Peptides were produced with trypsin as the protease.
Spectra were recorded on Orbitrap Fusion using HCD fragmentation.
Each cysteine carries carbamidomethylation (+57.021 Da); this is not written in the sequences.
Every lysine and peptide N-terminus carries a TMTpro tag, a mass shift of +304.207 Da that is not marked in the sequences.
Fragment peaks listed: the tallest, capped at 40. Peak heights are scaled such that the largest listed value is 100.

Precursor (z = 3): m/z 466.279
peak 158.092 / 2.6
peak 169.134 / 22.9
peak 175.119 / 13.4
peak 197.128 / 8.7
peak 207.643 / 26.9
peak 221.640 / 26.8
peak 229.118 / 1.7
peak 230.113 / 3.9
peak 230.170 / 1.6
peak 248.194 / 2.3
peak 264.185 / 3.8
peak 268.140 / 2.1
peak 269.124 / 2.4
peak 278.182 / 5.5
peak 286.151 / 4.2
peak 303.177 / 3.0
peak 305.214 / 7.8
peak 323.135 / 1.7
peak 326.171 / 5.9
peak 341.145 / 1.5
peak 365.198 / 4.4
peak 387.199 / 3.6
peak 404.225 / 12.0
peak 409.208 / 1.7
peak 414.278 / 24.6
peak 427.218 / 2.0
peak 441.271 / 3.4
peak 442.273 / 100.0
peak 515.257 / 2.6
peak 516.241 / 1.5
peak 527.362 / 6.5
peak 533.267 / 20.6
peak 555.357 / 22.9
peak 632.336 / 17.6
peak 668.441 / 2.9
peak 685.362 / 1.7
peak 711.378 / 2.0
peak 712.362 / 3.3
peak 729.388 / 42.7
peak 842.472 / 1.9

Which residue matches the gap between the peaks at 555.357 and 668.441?
They sit 113.084 apart, and that matches leucine or isoleucine (L/I) (residue mass 113.084).

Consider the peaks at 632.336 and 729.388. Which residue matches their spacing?
gap=97.052; residue=proline (P); residue mass=97.053

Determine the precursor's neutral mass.
In daltons, 1395.815, from (m/z − 1.00728) × 3.

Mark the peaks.
442.273,b1
729.388,y6
221.640,b1++
414.278,a1
169.134,internal-PV-CO
555.357,b2
533.267,y4
632.336,y5
175.119,y1
404.225,y3
197.128,internal-PV
305.214,intact tag
527.362,a2
326.171,internal-PVE
278.182,b2++
365.198,y6++
286.151,y2-NH3
230.113,internal-TQ
387.199,y3-NH3
712.362,y6-NH3
303.177,y2
668.441,b3
515.257,y4-H2O
158.092,y1-NH3
427.218,internal-PVET
711.378,y6-H2O
842.472,y7
229.118,internal-VE
516.241,y4-NH3

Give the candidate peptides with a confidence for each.
HLLPVETQR
Confidence: confident

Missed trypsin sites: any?
No, none.

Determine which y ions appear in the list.
y1, y2, y3, y4, y5, y6 and y7.

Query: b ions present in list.
b1, b2 and b3.

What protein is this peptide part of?
Cytoplasmic dynein 1 heavy chain 1 (Dync1h1, P38650), residues 1557 to 1565; the same sequence is also encoded elsewhere (other genes: 1).